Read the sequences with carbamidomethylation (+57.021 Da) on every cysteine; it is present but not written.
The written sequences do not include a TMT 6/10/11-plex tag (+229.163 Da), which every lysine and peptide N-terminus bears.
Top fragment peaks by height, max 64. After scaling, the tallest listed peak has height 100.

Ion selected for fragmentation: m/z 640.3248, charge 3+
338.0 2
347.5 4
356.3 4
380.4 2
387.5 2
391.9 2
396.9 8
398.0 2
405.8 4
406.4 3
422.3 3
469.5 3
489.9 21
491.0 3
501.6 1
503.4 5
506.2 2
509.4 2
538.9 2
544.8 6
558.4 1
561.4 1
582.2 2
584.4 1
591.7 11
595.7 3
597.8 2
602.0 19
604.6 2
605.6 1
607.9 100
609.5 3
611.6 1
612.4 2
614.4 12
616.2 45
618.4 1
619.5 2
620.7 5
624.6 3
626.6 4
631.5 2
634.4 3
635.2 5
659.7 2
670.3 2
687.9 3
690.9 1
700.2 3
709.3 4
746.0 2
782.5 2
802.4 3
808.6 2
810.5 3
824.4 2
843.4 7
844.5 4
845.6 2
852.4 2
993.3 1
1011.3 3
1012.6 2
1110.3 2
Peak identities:
503.4: y4+
843.4: y7+
422.3: y7++
810.5: b6+
396.9: b6-H2O++
489.9: b8-H3PO4++
607.9: precursor-H3PO4+++
844.5: y7+ 13C
Candidate: TVGHSVVS[+79.9663]PQDTVQR - 99%
Mods: phosphorylation on S8
Calculated mass: 1917.9512 Da
Precursor mass error: +0.7 ppm
Bond coverage: 3 of 14
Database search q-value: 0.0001
Species: Mus musculus
Precursor neutral mass: 1917.953 Da

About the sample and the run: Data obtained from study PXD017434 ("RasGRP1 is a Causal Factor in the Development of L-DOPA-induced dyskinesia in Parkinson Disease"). The origin of the sample is Mus musculus. Recorded for this sample: material: striatum; treatment: L-DOPA; extract: phosphopeptide enrichment (Fe-NTA). Proteolysis was carried out with trypsin. Acquisition: CID on Orbitrap Fusion. The fragment scans are low resolution (about ±0.5 m/z).